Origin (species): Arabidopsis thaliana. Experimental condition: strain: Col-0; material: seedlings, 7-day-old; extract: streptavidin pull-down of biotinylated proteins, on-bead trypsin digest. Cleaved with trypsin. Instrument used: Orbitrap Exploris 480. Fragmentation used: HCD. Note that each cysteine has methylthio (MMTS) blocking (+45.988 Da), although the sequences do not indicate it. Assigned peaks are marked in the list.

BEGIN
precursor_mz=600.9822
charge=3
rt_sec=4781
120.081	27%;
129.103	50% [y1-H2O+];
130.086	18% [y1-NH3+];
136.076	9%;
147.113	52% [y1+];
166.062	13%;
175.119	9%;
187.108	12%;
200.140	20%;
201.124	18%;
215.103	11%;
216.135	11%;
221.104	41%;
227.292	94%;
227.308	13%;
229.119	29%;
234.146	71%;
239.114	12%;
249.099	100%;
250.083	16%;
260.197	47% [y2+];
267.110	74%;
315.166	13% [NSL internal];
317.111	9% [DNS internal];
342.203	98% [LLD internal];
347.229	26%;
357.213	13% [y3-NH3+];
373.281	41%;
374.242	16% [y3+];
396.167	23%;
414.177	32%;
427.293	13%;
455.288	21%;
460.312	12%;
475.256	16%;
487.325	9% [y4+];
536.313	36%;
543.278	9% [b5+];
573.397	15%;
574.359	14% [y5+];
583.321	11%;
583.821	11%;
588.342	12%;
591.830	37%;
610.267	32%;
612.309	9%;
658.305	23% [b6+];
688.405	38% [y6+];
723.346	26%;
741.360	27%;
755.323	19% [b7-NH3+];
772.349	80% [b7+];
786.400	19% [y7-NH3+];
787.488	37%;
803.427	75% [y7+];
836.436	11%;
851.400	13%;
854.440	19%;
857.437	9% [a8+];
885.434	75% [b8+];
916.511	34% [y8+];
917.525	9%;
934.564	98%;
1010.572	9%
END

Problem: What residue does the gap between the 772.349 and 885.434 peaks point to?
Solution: Gap of 113.085 observed, consistent with residue mass 113.084 for leucine or isoleucine (L/I).

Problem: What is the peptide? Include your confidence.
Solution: KGLDEDNLLDNSLNLK [secure, 99%]